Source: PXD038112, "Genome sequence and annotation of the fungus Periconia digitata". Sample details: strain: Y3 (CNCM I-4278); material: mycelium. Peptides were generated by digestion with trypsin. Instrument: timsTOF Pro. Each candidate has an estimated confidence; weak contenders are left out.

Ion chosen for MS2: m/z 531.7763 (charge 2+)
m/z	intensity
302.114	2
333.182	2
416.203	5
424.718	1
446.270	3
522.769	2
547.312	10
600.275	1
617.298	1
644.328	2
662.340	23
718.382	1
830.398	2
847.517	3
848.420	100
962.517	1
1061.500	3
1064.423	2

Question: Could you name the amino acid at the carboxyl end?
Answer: That is arginine (R).

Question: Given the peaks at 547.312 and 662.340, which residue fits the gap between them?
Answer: Gap 115.028: aspartate (D), residue mass 115.027.

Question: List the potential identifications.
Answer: TIWDTLTGR, 99%

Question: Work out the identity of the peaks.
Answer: 333.182 y3, 446.270 y4, 547.312 y5, 662.340 y6, 848.420 y7, 424.718 y7 2+, 617.298 b5, 644.328 y6-H2O, 830.398 y7-H2O, 416.203 y7-NH3 2+, 522.769 precursor-H2O 2+, 302.114 internal WD

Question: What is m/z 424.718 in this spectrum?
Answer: The signal at m/z 424.718 corresponds to y7 2+, namely the last 7 residues (WDTLTGR), charge 2+.

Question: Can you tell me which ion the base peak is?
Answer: m/z 848.420 is due to y7, that is, the last 7 residues (WDTLTGR), charge 1+.

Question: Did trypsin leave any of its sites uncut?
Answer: None.